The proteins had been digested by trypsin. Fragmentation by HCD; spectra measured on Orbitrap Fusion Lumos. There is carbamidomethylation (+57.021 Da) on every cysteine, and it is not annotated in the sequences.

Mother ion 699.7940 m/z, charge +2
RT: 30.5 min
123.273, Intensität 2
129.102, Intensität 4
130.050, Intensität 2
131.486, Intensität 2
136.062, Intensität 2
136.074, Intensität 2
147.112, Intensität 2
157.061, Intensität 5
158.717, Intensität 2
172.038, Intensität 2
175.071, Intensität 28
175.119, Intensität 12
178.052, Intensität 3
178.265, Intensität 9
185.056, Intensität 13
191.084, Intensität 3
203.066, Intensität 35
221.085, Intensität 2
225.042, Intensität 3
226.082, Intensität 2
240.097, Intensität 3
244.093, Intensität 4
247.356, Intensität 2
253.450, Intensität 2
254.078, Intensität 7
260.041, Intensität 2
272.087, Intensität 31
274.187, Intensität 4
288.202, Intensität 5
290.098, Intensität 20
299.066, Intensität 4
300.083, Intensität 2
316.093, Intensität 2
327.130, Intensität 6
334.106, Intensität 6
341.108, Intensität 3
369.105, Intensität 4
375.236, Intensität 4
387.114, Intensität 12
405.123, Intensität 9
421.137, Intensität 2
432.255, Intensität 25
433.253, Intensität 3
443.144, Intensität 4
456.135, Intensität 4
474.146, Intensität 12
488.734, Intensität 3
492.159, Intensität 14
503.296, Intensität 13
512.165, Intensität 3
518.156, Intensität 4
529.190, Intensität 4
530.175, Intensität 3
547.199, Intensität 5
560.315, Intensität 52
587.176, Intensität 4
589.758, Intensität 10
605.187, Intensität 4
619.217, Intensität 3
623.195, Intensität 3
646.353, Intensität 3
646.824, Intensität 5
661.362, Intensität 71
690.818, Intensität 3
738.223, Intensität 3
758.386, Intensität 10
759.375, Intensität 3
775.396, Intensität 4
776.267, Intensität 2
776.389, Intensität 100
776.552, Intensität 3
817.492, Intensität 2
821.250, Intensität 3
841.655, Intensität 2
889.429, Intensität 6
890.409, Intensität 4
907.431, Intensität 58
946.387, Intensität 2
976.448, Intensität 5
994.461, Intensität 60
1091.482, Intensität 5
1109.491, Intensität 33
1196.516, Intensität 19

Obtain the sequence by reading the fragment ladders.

Precursor m/z = 699.7940, charge = 2+, neutral mass = 1397.573 Da.

The y ions, taken from the C-terminus, build up from water plus a proton (19.018):
y1 175.119: +156.101 = R
y2 288.202: +113.083 = L/I
y3 375.236: +87.034 = S
y4 432.255: +57.019 = G
y5 503.296: +71.041 = A
y6 560.315: +57.019 = G
y7 661.362: +101.047 = T
y8 776.389: +115.027 = D
y9 907.431: +131.042 = M
y10 994.461: +87.030 = S
y11 1109.491: +115.030 = D
y12 1196.516: +87.025 = S
Subtracting the last y ion from MH+: 202.06 = a gap that fits A + M, or D + S (order open)

Series: b; read from: N-terminus; start: a proton (1.007):
b2 203.066: +202.059 = a gap that fits A + M, or D + S (order open)
b3 290.098: +87.032 = S
b4 405.123: +115.025 = D
b5 492.159: +87.036 = S
b6 623.195: +131.036 = M
b7 738.223: +115.028 = D

Partial sequence: [gap 202.059]SDSMDTGAGSLR. Each L may be isoleucine.

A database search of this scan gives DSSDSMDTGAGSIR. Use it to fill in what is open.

The gap of 202.059 is DS, calculated 202.059.
Calculated mass 1397.573 Da; observed 1397.573 Da.

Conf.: very strong
Fragment assignments: a2 at 175.07, y1 at 175.12, b2-H2O at 185.06, b2 at 203.07, b3-H2O at 272.09, y2 at 288.20, b3 at 290.10, int. DSM-H2O at 316.09, int. DSM at 334.11, y3 at 375.24, b4-H2O at 387.11, b4 at 405.12, int. SDSM at 421.14, y4 at 432.26, b5-H2O at 474.15, y10-H2O²⁺ at 488.73, b5 at 492.16, y5 at 503.30, y6 at 560.32, y12-H2O²⁺ at 589.76, b6-H2O at 605.19, b6 at 623.20, y7 at 661.36, b7 at 738.22, y8-H2O at 758.39, y8 at 776.39, b8-H2O at 821.25, y9-H2O at 889.43, y9-NH3 at 890.41, y9 at 907.43, y10-H2O at 976.45, y10 at 994.46, y11-H2O at 1091.48, y11 at 1109.49, y12 at 1196.52